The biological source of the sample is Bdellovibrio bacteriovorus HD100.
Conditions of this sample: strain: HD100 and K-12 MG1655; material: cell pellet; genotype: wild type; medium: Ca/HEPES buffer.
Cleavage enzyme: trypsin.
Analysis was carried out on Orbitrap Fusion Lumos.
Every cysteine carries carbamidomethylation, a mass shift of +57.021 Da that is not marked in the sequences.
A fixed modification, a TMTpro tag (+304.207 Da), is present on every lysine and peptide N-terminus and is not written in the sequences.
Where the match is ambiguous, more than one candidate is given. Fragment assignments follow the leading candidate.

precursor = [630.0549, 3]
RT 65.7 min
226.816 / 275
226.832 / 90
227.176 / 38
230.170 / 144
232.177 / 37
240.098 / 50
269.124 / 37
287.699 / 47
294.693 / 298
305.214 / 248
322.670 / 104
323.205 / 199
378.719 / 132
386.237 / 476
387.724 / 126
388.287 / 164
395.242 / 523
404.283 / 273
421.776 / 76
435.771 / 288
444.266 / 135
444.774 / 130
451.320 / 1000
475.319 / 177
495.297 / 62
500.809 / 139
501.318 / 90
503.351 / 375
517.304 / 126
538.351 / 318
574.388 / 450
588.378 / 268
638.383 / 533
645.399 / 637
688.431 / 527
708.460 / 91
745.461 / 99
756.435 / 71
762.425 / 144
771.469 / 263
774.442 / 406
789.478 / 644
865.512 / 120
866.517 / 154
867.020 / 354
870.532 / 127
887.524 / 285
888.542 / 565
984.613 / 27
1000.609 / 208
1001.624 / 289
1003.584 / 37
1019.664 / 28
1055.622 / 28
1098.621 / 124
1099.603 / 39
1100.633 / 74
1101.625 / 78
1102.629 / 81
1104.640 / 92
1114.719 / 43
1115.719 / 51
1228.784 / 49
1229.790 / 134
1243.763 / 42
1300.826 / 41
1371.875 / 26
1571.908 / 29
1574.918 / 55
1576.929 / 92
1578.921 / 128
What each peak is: [(451.32, "y1"), (588.38, "y2"), (294.69, "y2^2"), (645.40, "y3"), (323.21, "y3^2"), (774.44, "y4"), (387.72, "y4^2"), (887.52, "y5"), (444.27, "y5^2"), (1000.61, "y6"), (500.81, "y6^2"), (404.28, "b1"), (503.35, "b2"), (574.39, "b3"), (688.43, "b4"), (789.48, "b5"), (888.54, "b6"), (1001.62, "b7"), (1114.72, "b8"), (1243.76, "b9"), (756.44, "y4-H2O"), (378.72, "y4-H2O^2"), (771.47, "b5-H2O"), (870.53, "b6-H2O"), (984.61, "b7-NH3"), (227.18, "int LL"), (305.21, "whole tag"), (1115.72, "b8 iso1")]
Peptide: VVANTVLLEGHK - 99%
Chemical formula: C73[13C]14H148N18[15N]4O23
Calculated mass: 1887.1439 Da
Mass error: -0.5 ppm
Cleavages seen: 11 of 11
Source protein: Endonuclease MutS2 (mutS, Q6MNH7)
Location: 311-322
Observed mass: 1887.143 Da
Residues the ladder does not order: none